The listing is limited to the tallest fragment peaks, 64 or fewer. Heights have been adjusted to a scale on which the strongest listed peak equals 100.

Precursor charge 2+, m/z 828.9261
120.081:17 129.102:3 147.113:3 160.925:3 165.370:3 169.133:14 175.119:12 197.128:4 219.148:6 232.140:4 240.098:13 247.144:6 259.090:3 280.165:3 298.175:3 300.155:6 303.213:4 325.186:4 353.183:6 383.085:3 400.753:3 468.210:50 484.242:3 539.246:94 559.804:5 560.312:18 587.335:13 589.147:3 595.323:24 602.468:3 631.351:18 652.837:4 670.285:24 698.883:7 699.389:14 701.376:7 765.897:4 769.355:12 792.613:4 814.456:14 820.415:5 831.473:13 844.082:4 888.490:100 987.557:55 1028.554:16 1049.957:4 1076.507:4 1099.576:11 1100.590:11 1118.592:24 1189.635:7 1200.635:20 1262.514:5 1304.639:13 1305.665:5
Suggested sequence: (pyro)-QQIDAMVGSLAGEAKR
Chance of being right: 99%
Elemental formula: C69H117N21O24S; Calculated monoisotopic mass: 1655.8301 Da; Intensity explained: 69%; Backbone bonds with an ion: 11 of 15; From protein: Transcription initiation factor TFIID subunit 5 (TAF5, Q15542); Taxon: Homo sapiens; Stretches of unproven order: Q1-Q2, S9-L10, G12-A14
Marked peaks:
| m/z | ion |
|---|---|
| 888.490 | y9 |
| 539.246 | b5 |
| 987.557 | y10 |
| 468.210 | b4 |
| 1118.592 | y11 |
| 670.285 | b6 |
| 595.323 | y12^2 |
| 560.312 | y5 |
| 631.351 | y6 |
| 831.473 | y8 |
| 240.098 | b2 |
| 769.355 | b7 |
| 175.119 | y1 |
| 1100.590 | y11-H2O |
| 1189.635 | y12 |
| 300.155 | internal IDA |
| 353.183 | b3 |
| 559.804 | y11^2 |
| 820.415 | parent-NH3^2 |
| 325.186 | a3 |
| 303.213 | y2 |
| 652.837 | y13^2 |

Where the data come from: Sample origin: Homo sapiens. Sample conditions: strain: HEK293T; material: cells. Protein cleavage by trypsin. For these spectra the fragmentation method was HCD.